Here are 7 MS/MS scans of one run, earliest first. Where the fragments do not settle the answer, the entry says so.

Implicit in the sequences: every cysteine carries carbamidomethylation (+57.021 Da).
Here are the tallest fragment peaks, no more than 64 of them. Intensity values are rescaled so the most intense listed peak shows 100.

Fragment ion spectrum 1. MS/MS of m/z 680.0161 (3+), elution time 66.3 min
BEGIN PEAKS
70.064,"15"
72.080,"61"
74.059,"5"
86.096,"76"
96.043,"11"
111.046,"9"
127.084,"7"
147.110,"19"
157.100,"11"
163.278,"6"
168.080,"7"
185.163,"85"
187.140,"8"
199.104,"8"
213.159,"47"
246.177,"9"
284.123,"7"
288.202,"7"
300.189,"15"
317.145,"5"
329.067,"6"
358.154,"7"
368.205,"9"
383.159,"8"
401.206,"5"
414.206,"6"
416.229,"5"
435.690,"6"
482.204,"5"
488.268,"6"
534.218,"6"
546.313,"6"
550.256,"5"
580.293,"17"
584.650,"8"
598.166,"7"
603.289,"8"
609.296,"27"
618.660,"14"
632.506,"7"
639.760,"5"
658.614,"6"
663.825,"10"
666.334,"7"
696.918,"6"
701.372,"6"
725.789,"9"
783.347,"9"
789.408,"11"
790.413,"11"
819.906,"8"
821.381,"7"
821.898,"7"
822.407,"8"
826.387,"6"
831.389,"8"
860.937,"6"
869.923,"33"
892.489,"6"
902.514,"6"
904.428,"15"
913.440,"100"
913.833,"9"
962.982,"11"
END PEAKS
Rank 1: LVSPSEVSVDTIDGGNTVVK with a sodium ion in place of a proton (+21.982 Da); the site is not settled (0.40) or anything else (0.60)
Measured neutral mass: 2037.026 Da
Ion assignments:
BEGIN PEAKS
70.064,"15" [immonium P]
72.080,"61" [immonium V]
74.059,"5" [y1++]
86.096,"76" [immonium L/I]
96.043,"11" [n/a]
111.046,"9" [n/a]
127.084,"7" [n/a]
147.110,"19" [y1]
157.100,"11" [n/a]
163.278,"6" [n/a]
168.080,"7" [n/a]
185.163,"85" [a2]
187.140,"8" [n/a]
199.104,"8" [n/a]
213.159,"47" [b2]
246.177,"9" [y2]
284.123,"7" [n/a]
288.202,"7" [n/a]
300.189,"15" [b3]
317.145,"5" [n/a]
329.067,"6" [n/a]
358.154,"7" [n/a]
368.205,"9" [n/a]
383.159,"8" [n/a]
401.206,"5" [n/a]
414.206,"6" [n/a]
416.229,"5" [n/a]
435.690,"6" [n/a]
482.204,"5" [n/a]
488.268,"6" [n/a]
534.218,"6" [n/a]
546.313,"6" [n/a]
550.256,"5" [n/a]
580.293,"17" [n/a]
584.650,"8" [n/a]
598.166,"7" [n/a]
603.289,"8" [n/a]
609.296,"27" [y18+++]
618.660,"14" [n/a]
632.506,"7" [n/a]
639.760,"5" [n/a]
658.614,"6" [n/a]
663.825,"10" [y13++]
666.334,"7" [n/a]
696.918,"6" [n/a]
701.372,"6" [n/a]
725.789,"9" [n/a]
783.347,"9" [n/a]
789.408,"11" [y8]
790.413,"11" [y8 isotope]
819.906,"8" [n/a]
821.381,"7" [y16++]
821.898,"7" [n/a]
822.407,"8" [n/a]
826.387,"6" [n/a]
831.389,"8" [n/a]
860.937,"6" [n/a]
869.923,"33" [y17++]
892.489,"6" [n/a]
902.514,"6" [n/a]
904.428,"15" [y18-H2O++]
913.440,"100" [y18++]
913.833,"9" [n/a]
962.982,"11" [y19++]
END PEAKS

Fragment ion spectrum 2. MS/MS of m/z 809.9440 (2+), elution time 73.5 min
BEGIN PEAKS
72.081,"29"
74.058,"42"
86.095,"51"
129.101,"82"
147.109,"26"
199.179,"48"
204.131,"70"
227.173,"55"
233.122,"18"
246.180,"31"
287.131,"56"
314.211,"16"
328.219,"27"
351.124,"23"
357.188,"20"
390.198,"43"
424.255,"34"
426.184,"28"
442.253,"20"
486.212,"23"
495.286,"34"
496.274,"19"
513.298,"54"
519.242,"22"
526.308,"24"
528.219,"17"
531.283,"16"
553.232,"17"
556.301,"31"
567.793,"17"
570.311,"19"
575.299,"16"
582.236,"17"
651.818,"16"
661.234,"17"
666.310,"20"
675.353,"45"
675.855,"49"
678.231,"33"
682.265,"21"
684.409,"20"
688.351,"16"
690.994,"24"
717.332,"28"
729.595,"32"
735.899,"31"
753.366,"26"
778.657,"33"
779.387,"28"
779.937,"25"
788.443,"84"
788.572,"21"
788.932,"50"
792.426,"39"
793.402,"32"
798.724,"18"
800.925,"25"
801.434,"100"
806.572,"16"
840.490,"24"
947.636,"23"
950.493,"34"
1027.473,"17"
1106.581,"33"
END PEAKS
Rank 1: LLTNAGVK(carb)LFEGEGK (0.90)
Matched intensity: 42%; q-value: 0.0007; Measured neutral mass: 1617.873 Da; Residues whose order the peaks leave open: N4-A5, G6-V7, G12-E13, G14-K15
Ion assignments:
BEGIN PEAKS
72.081,"29" [immonium V]
74.058,"42" [n/a]
86.095,"51" [immonium L/I]
129.101,"82" [y1-H2O]
147.109,"26" [n/a]
199.179,"48" [a2]
204.131,"70" [y2]
227.173,"55" [b2]
233.122,"18" [n/a]
246.180,"31" [n/a]
287.131,"56" [n/a]
314.211,"16" [n/a]
328.219,"27" [b3]
351.124,"23" [n/a]
357.188,"20" [n/a]
390.198,"43" [y4]
424.255,"34" [b4-H2O]
426.184,"28" [n/a]
442.253,"20" [n/a]
486.212,"23" [n/a]
495.286,"34" [b5-H2O]
496.274,"19" [b5-NH3]
513.298,"54" [b5]
519.242,"22" [y5]
526.308,"24" [n/a]
528.219,"17" [n/a]
531.283,"16" [n/a]
553.232,"17" [n/a]
556.301,"31" [n/a]
567.793,"17" [n/a]
570.311,"19" [n/a]
575.299,"16" [n/a]
582.236,"17" [n/a]
651.818,"16" [n/a]
661.234,"17" [n/a]
666.310,"20" [y6]
675.353,"45" [n/a]
675.855,"49" [n/a]
678.231,"33" [n/a]
682.265,"21" [n/a]
684.409,"20" [n/a]
688.351,"16" [y13-NH3++]
690.994,"24" [n/a]
717.332,"28" [n/a]
729.595,"32" [n/a]
735.899,"31" [n/a]
753.366,"26" [n/a]
778.657,"33" [n/a]
779.387,"28" [y7]
779.937,"25" [n/a]
788.443,"84" [n/a]
788.572,"21" [n/a]
788.932,"50" [n/a]
792.426,"39" [n/a]
793.402,"32" [n/a]
798.724,"18" [n/a]
800.925,"25" [prec-H2O++]
801.434,"100" [prec-NH3++]
806.572,"16" [n/a]
840.490,"24" [b8]
947.636,"23" [n/a]
950.493,"34" [y8]
1027.473,"17" [n/a]
1106.581,"33" [y10]
END PEAKS

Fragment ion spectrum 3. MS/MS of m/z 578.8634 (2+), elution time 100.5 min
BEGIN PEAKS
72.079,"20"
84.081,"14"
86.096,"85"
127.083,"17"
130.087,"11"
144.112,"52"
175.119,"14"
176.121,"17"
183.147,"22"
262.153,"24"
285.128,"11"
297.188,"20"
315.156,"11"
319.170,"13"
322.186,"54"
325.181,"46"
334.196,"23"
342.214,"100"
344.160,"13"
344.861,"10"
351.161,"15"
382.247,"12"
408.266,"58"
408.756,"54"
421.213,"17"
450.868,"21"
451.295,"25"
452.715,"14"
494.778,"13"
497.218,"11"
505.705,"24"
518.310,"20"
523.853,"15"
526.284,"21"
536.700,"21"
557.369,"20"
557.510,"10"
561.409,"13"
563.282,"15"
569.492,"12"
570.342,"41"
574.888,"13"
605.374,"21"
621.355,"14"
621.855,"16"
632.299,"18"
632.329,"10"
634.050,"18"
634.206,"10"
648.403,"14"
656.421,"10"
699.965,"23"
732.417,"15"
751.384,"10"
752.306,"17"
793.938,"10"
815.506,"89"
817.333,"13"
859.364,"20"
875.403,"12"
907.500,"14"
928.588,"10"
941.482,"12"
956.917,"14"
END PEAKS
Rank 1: K(carb)GLPILGIFR (0.80) or (carb)-KGLPILGIFR (0.05)
Positional isomers that this scan does not fully resolve.
Protein: acetyl-CoA C-acyltransferase (L484_017921, W9RJR4); Protein positions: 314-323; Measured neutral mass: 1155.712 Da
Ion assignments under the best match:
BEGIN PEAKS
72.079,"20" [n/a]
84.081,"14" [n/a]
86.096,"85" [immonium L/I]
127.083,"17" [n/a]
130.087,"11" [n/a]
144.112,"52" [a1]
175.119,"14" [y1]
176.121,"17" [n/a]
183.147,"22" [n/a]
262.153,"24" [n/a]
285.128,"11" [n/a]
297.188,"20" [n/a]
315.156,"11" [n/a]
319.170,"13" [n/a]
322.186,"54" [y2]
325.181,"46" [b3-NH3]
334.196,"23" [n/a]
342.214,"100" [b3]
344.160,"13" [n/a]
344.861,"10" [n/a]
351.161,"15" [n/a]
382.247,"12" [n/a]
408.266,"58" [y7++]
408.756,"54" [n/a]
421.213,"17" [n/a]
450.868,"21" [n/a]
451.295,"25" [n/a]
452.715,"14" [n/a]
494.778,"13" [n/a]
497.218,"11" [n/a]
505.705,"24" [n/a]
518.310,"20" [n/a]
523.853,"15" [n/a]
526.284,"21" [n/a]
536.700,"21" [n/a]
557.369,"20" [n/a]
557.510,"10" [n/a]
561.409,"13" [n/a]
563.282,"15" [n/a]
569.492,"12" [n/a]
570.342,"41" [prec-NH3++]
574.888,"13" [n/a]
605.374,"21" [y5]
621.355,"14" [n/a]
621.855,"16" [n/a]
632.299,"18" [n/a]
632.329,"10" [n/a]
634.050,"18" [n/a]
634.206,"10" [n/a]
648.403,"14" [b6-NH3]
656.421,"10" [n/a]
699.965,"23" [n/a]
732.417,"15" [n/a]
751.384,"10" [n/a]
752.306,"17" [n/a]
793.938,"10" [n/a]
815.506,"89" [y7]
817.333,"13" [n/a]
859.364,"20" [n/a]
875.403,"12" [n/a]
907.500,"14" [n/a]
928.588,"10" [y8]
941.482,"12" [n/a]
956.917,"14" [n/a]
END PEAKS

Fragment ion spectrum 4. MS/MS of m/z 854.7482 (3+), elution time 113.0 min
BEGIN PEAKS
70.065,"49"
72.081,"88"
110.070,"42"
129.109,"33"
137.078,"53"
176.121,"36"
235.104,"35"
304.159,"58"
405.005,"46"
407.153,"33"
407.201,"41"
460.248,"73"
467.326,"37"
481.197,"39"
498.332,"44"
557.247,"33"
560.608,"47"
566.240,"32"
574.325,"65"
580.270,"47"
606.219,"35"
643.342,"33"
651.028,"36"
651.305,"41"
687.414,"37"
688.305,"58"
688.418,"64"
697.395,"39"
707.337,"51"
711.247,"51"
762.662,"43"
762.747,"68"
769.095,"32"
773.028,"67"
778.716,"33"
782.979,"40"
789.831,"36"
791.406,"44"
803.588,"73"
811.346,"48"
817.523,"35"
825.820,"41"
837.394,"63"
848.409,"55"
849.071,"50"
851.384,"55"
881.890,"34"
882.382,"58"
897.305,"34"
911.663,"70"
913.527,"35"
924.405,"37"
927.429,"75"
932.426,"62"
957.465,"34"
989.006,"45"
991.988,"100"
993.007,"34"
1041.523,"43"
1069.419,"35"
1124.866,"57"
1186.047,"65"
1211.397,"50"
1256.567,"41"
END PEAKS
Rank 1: no reliable match
Measured neutral mass: 2561.223 Da

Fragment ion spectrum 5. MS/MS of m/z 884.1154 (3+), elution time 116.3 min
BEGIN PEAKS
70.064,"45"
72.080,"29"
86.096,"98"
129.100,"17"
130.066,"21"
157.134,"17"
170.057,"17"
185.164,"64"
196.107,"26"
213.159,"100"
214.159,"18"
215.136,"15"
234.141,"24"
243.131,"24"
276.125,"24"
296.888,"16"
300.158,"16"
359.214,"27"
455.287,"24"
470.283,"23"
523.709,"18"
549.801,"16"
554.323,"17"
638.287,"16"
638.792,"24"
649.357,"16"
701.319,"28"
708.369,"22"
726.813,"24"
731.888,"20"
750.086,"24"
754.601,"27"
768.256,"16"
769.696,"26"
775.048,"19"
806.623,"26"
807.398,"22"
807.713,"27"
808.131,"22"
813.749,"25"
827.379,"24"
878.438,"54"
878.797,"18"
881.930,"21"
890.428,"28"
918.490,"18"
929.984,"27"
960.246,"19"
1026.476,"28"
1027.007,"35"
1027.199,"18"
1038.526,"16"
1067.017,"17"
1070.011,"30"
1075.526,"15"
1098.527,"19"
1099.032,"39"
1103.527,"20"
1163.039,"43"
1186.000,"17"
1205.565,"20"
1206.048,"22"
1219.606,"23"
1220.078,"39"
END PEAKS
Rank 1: not identified
Measured neutral mass: 2649.324 Da

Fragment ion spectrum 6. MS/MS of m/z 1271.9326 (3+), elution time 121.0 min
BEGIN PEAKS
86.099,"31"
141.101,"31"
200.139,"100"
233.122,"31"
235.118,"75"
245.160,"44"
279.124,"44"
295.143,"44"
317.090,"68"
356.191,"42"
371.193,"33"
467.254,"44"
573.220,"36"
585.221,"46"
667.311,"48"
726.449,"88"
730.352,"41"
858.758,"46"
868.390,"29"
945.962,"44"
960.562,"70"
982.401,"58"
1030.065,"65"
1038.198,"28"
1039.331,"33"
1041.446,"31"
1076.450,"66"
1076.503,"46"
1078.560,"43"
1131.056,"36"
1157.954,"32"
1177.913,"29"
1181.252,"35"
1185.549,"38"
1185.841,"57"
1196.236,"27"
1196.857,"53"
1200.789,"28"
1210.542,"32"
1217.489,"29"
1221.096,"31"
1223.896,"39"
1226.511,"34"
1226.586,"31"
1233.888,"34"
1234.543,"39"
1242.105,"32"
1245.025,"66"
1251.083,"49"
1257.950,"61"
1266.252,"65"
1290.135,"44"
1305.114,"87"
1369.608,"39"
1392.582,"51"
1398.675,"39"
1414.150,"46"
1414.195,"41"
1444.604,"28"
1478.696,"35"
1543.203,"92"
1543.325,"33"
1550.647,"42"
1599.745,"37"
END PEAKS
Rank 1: NIQTCLEEAFSPYGISDWNSVFWAPHPGGAAIIK and a potassium ion in place of a proton (+37.956 Da), position not fixed by the fragments (0.40) or anything else (0.60)
Measured neutral mass: 3812.776 Da
Ion assignments:
BEGIN PEAKS
86.099,"31" [immonium L/I]
141.101,"31" [n/a]
200.139,"100" [a2]
233.122,"31" [n/a]
235.118,"75" [n/a]
245.160,"44" [n/a]
279.124,"44" [n/a]
295.143,"44" [n/a]
317.090,"68" [n/a]
356.191,"42" [b3]
371.193,"33" [n/a]
467.254,"44" [n/a]
573.220,"36" [n/a]
585.221,"46" [n/a]
667.311,"48" [n/a]
726.449,"88" [y8]
730.352,"41" [b6]
858.758,"46" [n/a]
868.390,"29" [n/a]
945.962,"44" [n/a]
960.562,"70" [y10]
982.401,"58" [n/a]
1030.065,"65" [n/a]
1038.198,"28" [n/a]
1039.331,"33" [n/a]
1041.446,"31" [n/a]
1076.450,"66" [n/a]
1076.503,"46" [n/a]
1078.560,"43" [n/a]
1131.056,"36" [y21++]
1157.954,"32" [n/a]
1177.913,"29" [n/a]
1181.252,"35" [n/a]
1185.549,"38" [n/a]
1185.841,"57" [n/a]
1196.236,"27" [n/a]
1196.857,"53" [n/a]
1200.789,"28" [n/a]
1210.542,"32" [n/a]
1217.489,"29" [n/a]
1221.096,"31" [n/a]
1223.896,"39" [n/a]
1226.511,"34" [n/a]
1226.586,"31" [n/a]
1233.888,"34" [n/a]
1234.543,"39" [n/a]
1242.105,"32" [n/a]
1245.025,"66" [n/a]
1251.083,"49" [n/a]
1257.950,"61" [n/a]
1266.252,"65" [prec-NH3+++]
1290.135,"44" [n/a]
1305.114,"87" [n/a]
1369.608,"39" [n/a]
1392.582,"51" [n/a]
1398.675,"39" [n/a]
1414.150,"46" [n/a]
1414.195,"41" [n/a]
1444.604,"28" [n/a]
1478.696,"35" [n/a]
1543.203,"92" [n/a]
1543.325,"33" [n/a]
1550.647,"42" [n/a]
1599.745,"37" [n/a]
END PEAKS

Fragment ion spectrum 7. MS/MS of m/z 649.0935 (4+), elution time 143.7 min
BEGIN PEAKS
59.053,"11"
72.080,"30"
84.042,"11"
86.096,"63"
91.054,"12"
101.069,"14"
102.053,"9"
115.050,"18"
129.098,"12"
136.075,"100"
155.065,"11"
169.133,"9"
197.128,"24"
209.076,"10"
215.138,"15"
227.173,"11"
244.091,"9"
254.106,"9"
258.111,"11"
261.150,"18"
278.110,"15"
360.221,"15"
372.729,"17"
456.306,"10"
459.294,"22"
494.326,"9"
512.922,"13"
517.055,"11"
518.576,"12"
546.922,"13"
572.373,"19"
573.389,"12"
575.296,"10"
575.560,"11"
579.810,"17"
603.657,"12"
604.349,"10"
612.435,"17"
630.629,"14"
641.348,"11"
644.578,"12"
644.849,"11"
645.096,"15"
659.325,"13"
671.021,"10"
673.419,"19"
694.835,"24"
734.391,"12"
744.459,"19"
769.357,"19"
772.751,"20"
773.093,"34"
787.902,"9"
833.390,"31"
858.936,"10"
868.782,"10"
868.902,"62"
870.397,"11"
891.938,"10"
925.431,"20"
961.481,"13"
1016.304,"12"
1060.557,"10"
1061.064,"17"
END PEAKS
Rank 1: GGYPVLIIAEDIEQEALATLVVNK + a potassium ion in place of a proton (+37.956 Da) (site open) (0.40) or anything else (0.60)
Measured neutral mass: 2592.345 Da
Ion assignments:
BEGIN PEAKS
59.053,"11" [n/a]
72.080,"30" [immonium V]
84.042,"11" [n/a]
86.096,"63" [immonium L/I]
91.054,"12" [n/a]
101.069,"14" [immonium Q]
102.053,"9" [immonium E]
115.050,"18" [b2]
129.098,"12" [n/a]
136.075,"100" [immonium Y]
155.065,"11" [n/a]
169.133,"9" [n/a]
197.128,"24" [n/a]
209.076,"10" [n/a]
215.138,"15" [n/a]
227.173,"11" [n/a]
244.091,"9" [n/a]
254.106,"9" [n/a]
258.111,"11" [n/a]
261.150,"18" [y2]
278.110,"15" [b3]
360.221,"15" [y3]
372.729,"17" [y7++]
456.306,"10" [n/a]
459.294,"22" [y4]
494.326,"9" [n/a]
512.922,"13" [n/a]
517.055,"11" [n/a]
518.576,"12" [n/a]
546.922,"13" [n/a]
572.373,"19" [y5]
573.389,"12" [n/a]
575.296,"10" [n/a]
575.560,"11" [n/a]
579.810,"17" [y21++++]
603.657,"12" [n/a]
604.349,"10" [n/a]
612.435,"17" [n/a]
630.629,"14" [n/a]
641.348,"11" [n/a]
644.578,"12" [prec-H2O++++]
644.849,"11" [n/a]
645.096,"15" [n/a]
659.325,"13" [n/a]
671.021,"10" [n/a]
673.419,"19" [y6]
694.835,"24" [n/a]
734.391,"12" [n/a]
744.459,"19" [y7]
769.357,"19" [n/a]
772.751,"20" [n/a]
773.093,"34" [n/a]
787.902,"9" [n/a]
833.390,"31" [n/a]
858.936,"10" [n/a]
868.782,"10" [n/a]
868.902,"62" [n/a]
870.397,"11" [n/a]
891.938,"10" [n/a]
925.431,"20" [n/a]
961.481,"13" [n/a]
1016.304,"12" [n/a]
1060.557,"10" [y19++]
1061.064,"17" [y19++ isotope]
END PEAKS

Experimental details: Source organism: Morus alba. Protein digestion was performed with trypsin. Acquired on 6550 iFunnel Q-TOF LC/MS with CID.